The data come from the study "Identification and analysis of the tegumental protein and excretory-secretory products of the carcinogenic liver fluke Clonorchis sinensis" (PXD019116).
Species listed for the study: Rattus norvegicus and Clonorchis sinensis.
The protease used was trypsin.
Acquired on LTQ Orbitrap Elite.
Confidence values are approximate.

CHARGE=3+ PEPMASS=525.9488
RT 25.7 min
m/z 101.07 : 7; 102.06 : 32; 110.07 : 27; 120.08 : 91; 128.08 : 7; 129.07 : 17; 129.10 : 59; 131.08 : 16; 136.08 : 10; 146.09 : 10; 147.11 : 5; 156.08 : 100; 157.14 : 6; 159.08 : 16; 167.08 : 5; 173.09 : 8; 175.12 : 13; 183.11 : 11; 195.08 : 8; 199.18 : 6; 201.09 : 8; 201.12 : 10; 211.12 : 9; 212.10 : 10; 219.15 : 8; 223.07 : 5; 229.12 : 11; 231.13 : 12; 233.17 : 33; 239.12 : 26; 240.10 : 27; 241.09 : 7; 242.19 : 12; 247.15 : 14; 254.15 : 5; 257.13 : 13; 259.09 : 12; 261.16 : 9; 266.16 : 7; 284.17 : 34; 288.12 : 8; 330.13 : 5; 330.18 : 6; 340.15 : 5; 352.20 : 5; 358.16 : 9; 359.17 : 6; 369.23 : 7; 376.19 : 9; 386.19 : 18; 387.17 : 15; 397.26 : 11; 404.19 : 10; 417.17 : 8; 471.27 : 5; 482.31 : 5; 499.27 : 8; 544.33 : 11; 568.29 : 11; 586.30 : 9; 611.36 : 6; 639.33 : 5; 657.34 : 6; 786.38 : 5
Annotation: y_1 +H 156.08 | y_2 +K 284.17 | y_3 +I 397.26 | y_4 +F 544.33 | b_2 +QQ 257.13 | b_3 +F 404.19 | y_2-H2O 266.16 | b_2-H2O 239.12 | b_2-NH3 240.10 | b_3-H2O 386.19 | b_3-NH3 387.17 | b_4-H2O 499.27 | b_5-H2O 586.30 | b_6-H2O 657.34 | b_7-H2O 786.38 | a_1 101.07 | int. SA-CO 131.08 | int. SA 159.08 | int. AE-CO 173.09 | int. LS-H2O 183.11 | int. AE 201.09 | int. LS 201.12 | int. VF-CO 219.15 | int. EV 229.12 | int. FL-CO 233.17 | int. EE-H2O 241.09 | int. IK 242.19 | int. VF 247.15 | int. EE 259.09 | int. FL 261.16 | int. SAE 288.12 | int. AEE 330.13 | int. EEV-H2O 340.15 | int. EEV 358.16 | int. EVF 376.19 | int. SAEE 417.17 | immonium E 102.06 | immonium H 110.07 | immonium F 120.08
Leading candidate: QQFLSAEEVFIKH (0.99)
Mods: none; Molecular formula: C73H110N18O21; Error: +9.7 ppm; Cleavages seen: 6 of 12; Specificity: one end was not made by the enzyme; Residues the ladder does not order: L4-V9